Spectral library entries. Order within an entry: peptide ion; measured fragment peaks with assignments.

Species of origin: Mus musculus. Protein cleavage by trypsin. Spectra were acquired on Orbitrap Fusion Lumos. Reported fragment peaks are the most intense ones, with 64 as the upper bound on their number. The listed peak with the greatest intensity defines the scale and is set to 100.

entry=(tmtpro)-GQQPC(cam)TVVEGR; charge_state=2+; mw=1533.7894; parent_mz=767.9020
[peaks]
112.0866: 1% = Imm-R-NH3
136.0754: 6%
148.8432: 2%
148.8538: 3%
148.8737: 6%
148.8840: 4%
148.8862: 3%
148.8941: 2%
148.9044: 1%
158.0921: 3% = y1-NH3
173.0553: 1%
175.0709: 2%
175.1186: 6% = y1
185.0549: 1%
201.1228: 1%
203.0656: 3%
215.1139: 2% = y2-NH3
230.0956: 1%
230.1698: 6%
232.1400: 12% = y2
245.0761: 1%
258.0902: 4%
267.1343: 1%
268.1280: 2%
305.2141: 4% = cleaved tag
330.1665: 1%
341.1269: 3% = internal PC(cam)T-H2O
344.1572: 1% = y3-NH3
348.1171: 1%
359.1395: 6% = internal PC(cam)T
361.1833: 2% = y3
362.2354: 4% = b1
430.2096: 1%
440.1948: 4%
451.3193: 5%
458.2064: 4% = internal PC(cam)TV
460.2504: 2% = y4
462.2967: 1% = a2
490.2938: 6% = b2
507.3212: 2%
538.3519: 7%
558.2763: 1%
559.3199: 2% = y5
590.3571: 4% = a3
618.3521: 17% = b3
649.3824: 1%
660.3683: 2% = y6
901.4238: 1%
917.4493: 6% = y8
918.4514: 10%
976.4853: 2% = b6
1029.4883: 2%
1076.5543: 1%
1174.5664: 1%
1231.5895: 2%
1306.6329: 4%
1315.6215: 1%
1319.6401: 1%
1358.6359: 2%
1362.6490: 17%
1378.6710: 100%
1406.6694: 1%
1409.6681: 1%
ID confidence: almost certain, 99%

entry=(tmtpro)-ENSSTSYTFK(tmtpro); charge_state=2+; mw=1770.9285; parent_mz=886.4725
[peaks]
110.0710: 10%
136.0753: 12% = Imm-Y
158.0920: 7%
173.1492: 9%
175.1185: 14%
175.1557: 10%
181.5791: 9%
230.1696: 100%
232.1763: 20%
281.1762: 7%
305.2137: 75% = cleaved tag
319.0293: 6%
321.2092: 8%
323.2245: 9%
362.2352: 7%
389.2478: 9%
406.2610: 18% = a1
408.2606: 6%
418.2990: 7%
434.2560: 56% = b1
436.2552: 7%
438.2507: 15%
451.2830: 6%
451.3191: 65% = y1
548.2984: 25% = b2
598.3871: 44% = y2
605.3669: 12%
606.3738: 26%
607.3350: 16% = a3
635.3307: 28% = b3
657.3813: 14%
658.0480: 7%
680.8579: 6%
693.4547: 35%
694.3681: 12% = a4
699.4341: 41% = y3
700.2508: 6%
721.4488: 7%
722.3634: 30% = b4
793.4901: 9%
795.4140: 11% = a5
805.4016: 12% = b5-H2O
823.4092: 22% = b5
862.4952: 14% = y4
866.4159: 7%
868.5350: 7%
882.4469: 11% = a6
892.4310: 25% = b6-H2O
910.4413: 26% = b6
949.5292: 17% = y5
1045.5083: 23% = a7
1050.5735: 8% = y6
1055.4929: 14% = b7-H2O
1073.5059: 18% = b7
1137.6080: 8% = y7
1156.5385: 14% = b8-H2O
1174.5511: 11% = b8
1224.6396: 8% = y8
1444.6522: 6%
1532.0732: 7%
1596.8004: 6%
1611.8007: 19%
1615.8059: 75%
1743.0642: 6%
ID confidence: almost certain, 99%